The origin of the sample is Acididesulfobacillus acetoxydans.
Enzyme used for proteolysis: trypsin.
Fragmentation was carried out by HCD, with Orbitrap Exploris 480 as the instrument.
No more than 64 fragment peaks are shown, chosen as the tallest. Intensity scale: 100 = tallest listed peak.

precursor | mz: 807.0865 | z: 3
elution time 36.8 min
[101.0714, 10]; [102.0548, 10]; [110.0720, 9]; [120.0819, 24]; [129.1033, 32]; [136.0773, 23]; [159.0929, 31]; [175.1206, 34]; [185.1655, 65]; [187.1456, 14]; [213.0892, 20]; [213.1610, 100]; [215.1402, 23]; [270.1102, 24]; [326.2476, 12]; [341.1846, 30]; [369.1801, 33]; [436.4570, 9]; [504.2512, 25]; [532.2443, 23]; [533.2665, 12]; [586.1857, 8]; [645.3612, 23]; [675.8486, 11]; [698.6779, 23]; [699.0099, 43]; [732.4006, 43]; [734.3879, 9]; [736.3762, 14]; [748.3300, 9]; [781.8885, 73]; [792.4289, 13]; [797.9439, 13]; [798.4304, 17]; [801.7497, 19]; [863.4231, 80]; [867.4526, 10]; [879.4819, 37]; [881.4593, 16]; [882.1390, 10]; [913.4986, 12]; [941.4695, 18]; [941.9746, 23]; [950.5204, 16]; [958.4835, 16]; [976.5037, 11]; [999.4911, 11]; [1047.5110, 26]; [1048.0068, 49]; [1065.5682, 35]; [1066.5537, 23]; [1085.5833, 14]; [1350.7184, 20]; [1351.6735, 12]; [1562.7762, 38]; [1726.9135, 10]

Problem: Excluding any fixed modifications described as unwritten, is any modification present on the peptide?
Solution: Negative.

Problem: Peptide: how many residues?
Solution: Residue count: 22.

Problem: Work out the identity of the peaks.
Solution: 102.0548: immonium E; 120.0819: immonium F; 136.0773: immonium Y; 159.0929: immonium W; 175.1206: y1; 185.1655: a2; 213.0892: int. PD; 213.1610: b2; 270.1102: int. PDG; 326.2476: b3; 369.1801: int. PDGV; 532.2443: int. PDGVY; 675.8486: y12(2+); 698.6779: y19(3+); 699.0099: y19(3+) M+1; 732.4006: y7; 781.8885: y14(2+); 863.4231: y15(2+); 879.4819: y8; 941.4695: y17(2+); 941.9746: y17(2+) M+1; 1047.5110: y19(2+); 1048.0068: y19(2+) M+1; 1065.5682: y9; 1562.7762: y14

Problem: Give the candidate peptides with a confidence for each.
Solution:
- LVLPDGVYPDGEVWFSGGKIDR - firm, 99%